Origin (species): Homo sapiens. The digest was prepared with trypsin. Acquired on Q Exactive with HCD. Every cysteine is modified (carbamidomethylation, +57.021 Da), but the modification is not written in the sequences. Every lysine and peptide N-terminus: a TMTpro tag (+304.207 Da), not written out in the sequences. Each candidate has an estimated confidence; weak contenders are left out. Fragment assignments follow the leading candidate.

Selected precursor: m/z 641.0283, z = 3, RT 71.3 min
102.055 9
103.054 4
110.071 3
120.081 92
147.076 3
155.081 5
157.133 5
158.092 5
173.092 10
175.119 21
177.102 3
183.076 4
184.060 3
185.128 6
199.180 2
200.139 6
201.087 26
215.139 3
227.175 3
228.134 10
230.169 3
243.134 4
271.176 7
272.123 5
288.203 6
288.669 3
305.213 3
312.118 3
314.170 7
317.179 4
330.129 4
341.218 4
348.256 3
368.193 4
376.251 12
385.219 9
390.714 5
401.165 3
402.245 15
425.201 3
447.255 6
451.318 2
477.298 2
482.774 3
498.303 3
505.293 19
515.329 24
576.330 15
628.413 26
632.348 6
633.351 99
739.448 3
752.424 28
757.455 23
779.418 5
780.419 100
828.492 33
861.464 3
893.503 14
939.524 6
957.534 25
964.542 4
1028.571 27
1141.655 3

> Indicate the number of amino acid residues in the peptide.
It contains 15 residues.

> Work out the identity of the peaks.
  175.119 y1 +R
  288.203 y2 +L
  402.245 y3 +N
  515.329 y4 +L
  628.413 y5 +L
  757.455 y6 +E
  828.492 y7 +A
  957.534 y8 +E
  1028.571 y9 +A
  1141.655 y10 +L
  376.251 b1 +A
  505.293 b2 +E
  576.330 b3 +A
  633.351 b4 +G
  780.419 b5 +F
  893.503 b6 +L
  964.542 b7 +A
  158.092 y1-NH3
  271.176 y2-NH3
  385.219 y3-NH3
  498.303 y4-NH3
  739.448 y6-H2O
  939.524 y8-H2O
  348.256 a1
  477.298 a2
  752.424 a5
  157.133 internal-LA-CO
  173.092 internal-EA-CO
  183.076 internal-EA-H2O
  185.128 internal-LA
  199.180 internal-LL-CO
  200.139 internal-LN-CO
  201.087 internal-EA
  215.139 internal-EL-CO
  227.175 internal-LL
  228.134 internal-LN
  243.134 internal-EL
  272.123 internal-AEA
  312.118 internal-EAE-H2O
  314.170 internal-LAE
  330.129 internal-EAE
  341.218 internal-LLN
  401.165 internal-AEAE
  102.055 Imm-E
  120.081 Imm-F
  305.213 tag ion

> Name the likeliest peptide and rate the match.
AEAGFLAEAELLNLR, secure, 99%

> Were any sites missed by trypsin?
No missed sites.